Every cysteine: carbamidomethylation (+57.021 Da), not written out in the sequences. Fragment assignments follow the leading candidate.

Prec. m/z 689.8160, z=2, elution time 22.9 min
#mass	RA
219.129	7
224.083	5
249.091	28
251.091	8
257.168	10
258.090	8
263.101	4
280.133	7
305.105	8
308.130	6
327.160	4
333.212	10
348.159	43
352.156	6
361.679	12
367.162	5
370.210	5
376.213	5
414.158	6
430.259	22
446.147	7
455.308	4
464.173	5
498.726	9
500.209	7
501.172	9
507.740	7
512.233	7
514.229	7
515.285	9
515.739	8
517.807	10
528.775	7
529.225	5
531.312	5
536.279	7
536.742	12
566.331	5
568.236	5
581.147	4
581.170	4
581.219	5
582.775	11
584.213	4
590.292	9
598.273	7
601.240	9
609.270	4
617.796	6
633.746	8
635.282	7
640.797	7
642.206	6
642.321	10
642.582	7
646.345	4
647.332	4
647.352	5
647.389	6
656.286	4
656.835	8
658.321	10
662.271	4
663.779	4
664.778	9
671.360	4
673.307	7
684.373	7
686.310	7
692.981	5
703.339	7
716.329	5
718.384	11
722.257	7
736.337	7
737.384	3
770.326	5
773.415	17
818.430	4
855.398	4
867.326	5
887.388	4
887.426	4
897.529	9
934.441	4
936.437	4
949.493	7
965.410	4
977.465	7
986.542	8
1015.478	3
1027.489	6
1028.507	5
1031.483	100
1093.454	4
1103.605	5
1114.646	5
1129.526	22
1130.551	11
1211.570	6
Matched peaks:
- 333.21: y3
- 430.26: y4
- 531.31: y5
- 646.35: y6
- 934.44: y8
- 1031.48: y9
- 1130.55: y10
- 249.09: b2
- 348.16: b3
- 507.74: y9-17(2+)
Sequence: TM[Oxidation]VPCQDTPSVK 99%
Calculated mass: 1377.6268 Da
Backbone bonds with an ion: 7 of 11
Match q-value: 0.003
Precursor neutral mass: 1377.617 Da

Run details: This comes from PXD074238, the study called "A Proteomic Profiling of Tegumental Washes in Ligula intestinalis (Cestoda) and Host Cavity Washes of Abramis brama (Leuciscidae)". The study characterises the host–parasite interface between Ligula intestinalis plerocercoids and their fish host, the common bream. Proteomes of tegumental washes from the parasite surface and of body cavity washes from infected and uninfected bream were compared, with each sample run in duplicate. Experimental condition: extract: PBS wash with protease inhibitors. Proteins were digested with trypsin. The peptides were measured on timsTOF Pro.